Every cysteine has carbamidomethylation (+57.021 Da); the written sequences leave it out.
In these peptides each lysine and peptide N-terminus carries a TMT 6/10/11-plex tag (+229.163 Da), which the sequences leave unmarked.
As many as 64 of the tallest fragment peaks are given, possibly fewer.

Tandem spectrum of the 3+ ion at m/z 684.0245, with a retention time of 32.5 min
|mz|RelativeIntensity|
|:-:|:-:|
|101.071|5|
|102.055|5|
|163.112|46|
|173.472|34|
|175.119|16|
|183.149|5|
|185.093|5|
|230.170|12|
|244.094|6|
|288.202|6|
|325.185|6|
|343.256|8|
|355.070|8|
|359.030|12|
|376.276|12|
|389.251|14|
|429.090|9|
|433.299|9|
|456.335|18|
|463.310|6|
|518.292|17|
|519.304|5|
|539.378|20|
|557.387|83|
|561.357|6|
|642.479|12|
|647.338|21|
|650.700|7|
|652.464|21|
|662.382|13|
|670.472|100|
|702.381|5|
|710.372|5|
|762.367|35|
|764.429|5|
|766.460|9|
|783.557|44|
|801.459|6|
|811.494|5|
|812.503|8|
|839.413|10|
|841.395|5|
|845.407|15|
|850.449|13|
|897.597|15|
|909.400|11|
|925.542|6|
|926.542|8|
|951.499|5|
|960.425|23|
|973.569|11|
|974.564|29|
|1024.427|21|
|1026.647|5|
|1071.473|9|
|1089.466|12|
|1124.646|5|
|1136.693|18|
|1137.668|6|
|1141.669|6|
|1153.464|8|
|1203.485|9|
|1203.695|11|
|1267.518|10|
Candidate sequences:
1. LLTILNEDM(ox)DEETLR (prob. 0.99)
Chemical formula: C84[13C]4H149N20[15N]O32S; Precursor error: +0.7 ppm; Bonds covered: 14 of 14; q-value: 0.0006; Stretches of unproven order: none
Peaks accounted for:
| m/z | ion |
|---|---|
| 670.472 | b4 |
| 557.387 | b3 |
| 783.557 | b5 |
| 762.367 | y6 |
| 960.425 | y8-CH4SO |
| 647.338 | y5 |
| 1024.427 | y8 |
| 652.464 | b4-H2O |
| 539.378 | b3-H2O |
| 456.335 | b2 |
| 518.292 | y4 |
| 175.119 | y1 |
| 845.407 | y14-H2O²⁺ |
| 897.597 | b6 |
| 389.251 | y3 |
| 230.170 | whole tag |
| 1089.466 | y9-CH4SO |
| 642.479 | a4 |
| 909.400 | y7 |
| 1267.518 | y10 |
| 343.256 | b1 |
| 1153.464 | y9 |
| 288.202 | y2 |
| 244.094 | int. NE |
| 1141.669 | b8 |
| 1124.646 | b8-NH3 |
| 102.055 | imm. E |
| 1026.647 | b7 |

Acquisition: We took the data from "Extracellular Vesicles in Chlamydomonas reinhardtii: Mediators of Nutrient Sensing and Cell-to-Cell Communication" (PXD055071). The sample material stems from Chlamydomonas reinhardtii. Proteins were digested with trypsin. Instrument: Orbitrap Fusion (fragmentation by HCD).